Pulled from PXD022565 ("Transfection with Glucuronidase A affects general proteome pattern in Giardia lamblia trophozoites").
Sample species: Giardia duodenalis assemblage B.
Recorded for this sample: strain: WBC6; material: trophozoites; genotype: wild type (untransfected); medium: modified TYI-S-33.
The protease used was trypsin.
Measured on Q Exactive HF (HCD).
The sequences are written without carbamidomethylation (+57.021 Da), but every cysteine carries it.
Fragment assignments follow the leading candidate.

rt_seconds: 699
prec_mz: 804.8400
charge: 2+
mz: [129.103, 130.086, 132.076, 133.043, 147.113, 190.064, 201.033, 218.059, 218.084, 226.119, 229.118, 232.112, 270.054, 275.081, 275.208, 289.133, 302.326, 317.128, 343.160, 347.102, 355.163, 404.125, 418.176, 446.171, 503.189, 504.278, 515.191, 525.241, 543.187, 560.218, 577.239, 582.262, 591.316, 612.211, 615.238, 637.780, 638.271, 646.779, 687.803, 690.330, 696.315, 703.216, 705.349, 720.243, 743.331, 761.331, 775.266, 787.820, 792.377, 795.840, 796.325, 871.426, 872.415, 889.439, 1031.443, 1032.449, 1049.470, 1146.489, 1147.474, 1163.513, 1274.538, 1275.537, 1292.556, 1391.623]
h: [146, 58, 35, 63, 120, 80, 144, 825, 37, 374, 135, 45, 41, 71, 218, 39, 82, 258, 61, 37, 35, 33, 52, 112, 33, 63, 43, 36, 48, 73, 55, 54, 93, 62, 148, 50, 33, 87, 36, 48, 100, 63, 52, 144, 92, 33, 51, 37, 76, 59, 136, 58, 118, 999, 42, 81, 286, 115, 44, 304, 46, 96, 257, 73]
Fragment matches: 147.113 y1 +K, 275.208 y2 +K, 504.278 y4 +ND, 591.316 y5 +S, 705.349 y6 +N, 889.439 y8 +PS, 1049.470 y9 +C, 525.241 y9++, 1163.513 y10 +N, 582.262 y10++, 1292.556 y11 +E, 646.779 y11++, 1391.623 y12 +V, 696.315 y12++, 218.059 b2 +GC, 317.128 b3 +V, 446.171 b4 +E, 560.218 b5 +N, 720.243 b6 +C, 129.103 y1-H2O, 130.086 y1-NH3, 871.426 y8-H2O, 872.415 y8-NH3, 1032.449 y9-NH3, 1146.489 y10-NH3, 1274.538 y11-H2O, 1275.537 y11-NH3, 637.780 y11-H2O++, 638.271 y11-NH3++, 687.803 y12-NH3++, 543.187 b5-NH3, 703.216 b6-NH3, 190.064 a2, 289.133 a3, 418.176 a4, 795.840 prec-H2O++, 796.325 prec-NH3++, 229.118 internal VE, 275.081 internal NC, 343.160 internal VEN, 404.125 internal ENC, 503.189 internal CVEN, 615.238 internal PSNSND, 133.043 immonium C(cam)
Putative peptide: GCVENCPSNSNDKK
ID confidence: confident, 99%
Mods: only the fixed ones | Elemental formula: C61H101N21O26S2 | Monoisotopic mass: 1607.6668 Da | Mass error: -0.8 ppm | Matched intensity: 81% | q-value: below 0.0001 | Stretches of unproven order: G1-C2, P7-S8, N11-D12